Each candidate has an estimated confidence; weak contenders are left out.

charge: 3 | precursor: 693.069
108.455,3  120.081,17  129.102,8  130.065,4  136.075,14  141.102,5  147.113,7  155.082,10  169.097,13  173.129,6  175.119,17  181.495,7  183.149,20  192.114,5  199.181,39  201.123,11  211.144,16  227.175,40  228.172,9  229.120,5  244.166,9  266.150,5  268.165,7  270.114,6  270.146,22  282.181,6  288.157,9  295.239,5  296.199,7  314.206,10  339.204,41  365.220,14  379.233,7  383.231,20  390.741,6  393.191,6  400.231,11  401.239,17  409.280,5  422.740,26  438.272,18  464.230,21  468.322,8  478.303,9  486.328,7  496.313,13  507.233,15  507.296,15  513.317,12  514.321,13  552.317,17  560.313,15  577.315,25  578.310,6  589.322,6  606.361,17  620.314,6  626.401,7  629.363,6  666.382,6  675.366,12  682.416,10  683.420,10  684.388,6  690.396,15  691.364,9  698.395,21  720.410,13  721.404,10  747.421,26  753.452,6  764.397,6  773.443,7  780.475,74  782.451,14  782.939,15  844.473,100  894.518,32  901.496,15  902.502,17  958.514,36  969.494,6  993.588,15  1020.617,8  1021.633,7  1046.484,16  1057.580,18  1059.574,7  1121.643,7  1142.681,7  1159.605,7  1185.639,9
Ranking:
1) LLSSLPAPLQVNPGLLAAM[+15.9949]R - confident, 99%
Modified residues: oxidation on M19; Elemental formula: C93H161N25O26S; Theoretical neutral mass: 2076.1765 Da; Backbone bonds with an ion: 15 of 19; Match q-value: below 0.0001; Protein: PLU-1 family protein (TGME49_253750, S8F7G4); Observed mass: 2076.185 Da; Stretches of unproven order: P6-A7, P8-L9, A18-M19
Assignments: 175.119 [y1] | 199.181 [a2] | 227.175 [b2] | 266.150 [PAP internal] | 268.165 [PGL internal] | 270.146 [LSS-H2O internal] | 282.181 [LPA internal] | 288.157 [LSS internal] | 296.199 [b3-H2O] | 314.206 [b3] | 339.204 [PLQ internal] | 379.233 [LPAP internal] | 383.231 [b4-H2O] | 390.741 [y8-CH4SO^2] | 393.191 [y3] | 400.231 [y4-CH4SO] | 401.239 [b4] | 422.740 [y8^2] | 438.272 [PLQV internal] | 464.230 [y4] | 486.328 [a5] | 496.313 [b5-H2O] | 507.296 [PAPLQ internal] | 513.317 [y5-CH4SO] | 514.321 [b5] | 552.317 [PLQVN internal] | 577.315 [y5] | 606.361 [PAPLQV internal] | 626.401 [y6-CH4SO] | 682.416 [b7] | 683.420 [y7-CH4SO] | 690.396 [y6] | 698.395 [y13^2] | 747.421 [y7] | 780.475 [y8-CH4SO] | 782.451 [y15^2] | 844.473 [y8] | 894.518 [y9-CH4SO] | 958.514 [y9] | 993.588 [y10-CH4SO] | 1020.617 [b10] | 1057.580 [y10] | 1121.643 [y11-CH4SO] | 1185.639 [y11]

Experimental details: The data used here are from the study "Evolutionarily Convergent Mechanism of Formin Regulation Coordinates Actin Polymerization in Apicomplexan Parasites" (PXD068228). Source species: Toxoplasma gondii ME49. Bead-bound proteins boiled in reducing buffer, partly separated on 12% Bis-Tris gel, Coomassie-stained, excised, reduced, alkylated, trypsin-digested in gel; 2 h C18 nanoLC on Orbitrap Eclipse, data-dependent HCD MS2. Experimental condition: strain: ME49; extract: in-gel tryptic digest. The digestion used trypsin. The experiment used Orbitrap Eclipse as its mass spectrometer.